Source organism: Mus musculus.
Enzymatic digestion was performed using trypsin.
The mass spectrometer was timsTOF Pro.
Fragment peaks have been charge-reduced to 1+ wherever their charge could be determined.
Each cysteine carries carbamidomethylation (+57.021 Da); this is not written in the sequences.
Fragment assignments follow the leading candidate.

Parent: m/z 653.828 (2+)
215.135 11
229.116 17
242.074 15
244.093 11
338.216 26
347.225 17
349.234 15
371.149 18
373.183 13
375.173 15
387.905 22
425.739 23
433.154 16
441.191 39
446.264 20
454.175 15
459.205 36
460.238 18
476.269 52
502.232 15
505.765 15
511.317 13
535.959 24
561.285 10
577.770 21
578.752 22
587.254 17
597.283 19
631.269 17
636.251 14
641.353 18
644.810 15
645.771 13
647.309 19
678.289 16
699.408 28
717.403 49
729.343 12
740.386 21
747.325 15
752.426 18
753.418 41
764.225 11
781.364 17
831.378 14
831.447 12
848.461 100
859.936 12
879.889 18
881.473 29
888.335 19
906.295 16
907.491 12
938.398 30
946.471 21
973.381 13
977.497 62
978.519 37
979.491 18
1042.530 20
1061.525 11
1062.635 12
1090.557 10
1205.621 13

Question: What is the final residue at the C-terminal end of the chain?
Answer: Lysine, symbol K.

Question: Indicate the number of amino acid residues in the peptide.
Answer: 11 amino acid residues.

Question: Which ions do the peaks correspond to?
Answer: y7 = 848.46; y8 = 977.50; y4 = 476.27; y6 = 717.40; b4-H2O = 441.19; b4 = 459.21; y6-H2O = 699.41; y3 = 347.23; int(LEMQ) = 502.23; p-H2O²⁺ = 644.81; b7 = 831.38; y10 = 1205.62; y9 = 1090.56

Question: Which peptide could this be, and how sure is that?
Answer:
#1 TDLEMQIESLK (very strong)

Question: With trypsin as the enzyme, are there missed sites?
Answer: The peptide contains none.

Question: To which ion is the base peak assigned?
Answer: Peak at m/z 848.461, assigned y7: the last 7 residues (MQIESLK), charge 1+.

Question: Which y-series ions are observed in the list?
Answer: y3, y4, y6, y7, y8, y9 and y10.

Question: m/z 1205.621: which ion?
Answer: The ion y10 accounts for m/z 1205.621: the last 10 residues (DLEMQIESLK), charge 1+.